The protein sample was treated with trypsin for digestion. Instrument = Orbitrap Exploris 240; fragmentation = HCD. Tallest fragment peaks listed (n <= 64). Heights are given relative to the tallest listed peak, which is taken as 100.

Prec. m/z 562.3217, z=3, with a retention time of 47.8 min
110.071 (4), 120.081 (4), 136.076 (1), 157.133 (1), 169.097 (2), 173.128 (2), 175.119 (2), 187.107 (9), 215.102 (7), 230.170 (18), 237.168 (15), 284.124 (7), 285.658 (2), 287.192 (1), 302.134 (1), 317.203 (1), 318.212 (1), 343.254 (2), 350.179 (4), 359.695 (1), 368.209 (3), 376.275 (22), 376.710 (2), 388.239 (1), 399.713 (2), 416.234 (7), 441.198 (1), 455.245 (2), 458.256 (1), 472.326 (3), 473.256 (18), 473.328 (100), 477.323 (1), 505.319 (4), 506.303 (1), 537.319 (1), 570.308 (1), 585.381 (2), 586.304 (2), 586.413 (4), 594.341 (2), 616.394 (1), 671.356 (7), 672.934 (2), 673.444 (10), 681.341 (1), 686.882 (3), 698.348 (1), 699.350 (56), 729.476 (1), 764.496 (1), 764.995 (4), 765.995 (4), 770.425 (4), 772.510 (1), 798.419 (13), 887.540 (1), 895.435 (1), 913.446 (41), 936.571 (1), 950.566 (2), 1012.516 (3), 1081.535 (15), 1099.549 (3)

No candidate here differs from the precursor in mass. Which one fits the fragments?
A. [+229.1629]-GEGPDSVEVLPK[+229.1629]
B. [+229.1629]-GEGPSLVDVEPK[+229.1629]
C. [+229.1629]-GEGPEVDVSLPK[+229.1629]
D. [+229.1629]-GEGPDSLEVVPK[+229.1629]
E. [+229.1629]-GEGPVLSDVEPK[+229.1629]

Option C.

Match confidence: confident
Fragment matches: [(169.097, "int VS-18"), (187.107, "int VS"), (215.102, "int VD"), (230.170, "intact tag"), (237.168, "y2^2"), (284.124, "int EGP"), (287.192, "b1"), (302.134, "int DVS"), (376.275, "y1"), (388.239, "a2"), (416.234, "b2"), (441.198, "int PEVD"), (455.245, "b3-18"), (473.256, "b3"), (473.328, "y2"), (570.308, "b4"), (586.413, "y3"), (671.356, "a5"), (673.444, "y4"), (681.341, "b5-18"), (699.350, "b5"), (770.425, "a6"), (772.510, "y5"), (798.419, "b6"), (887.540, "y6"), (895.435, "b7-18"), (913.446, "b7"), (1012.516, "b8"), (1081.535, "b9-18"), (1099.549, "b9")]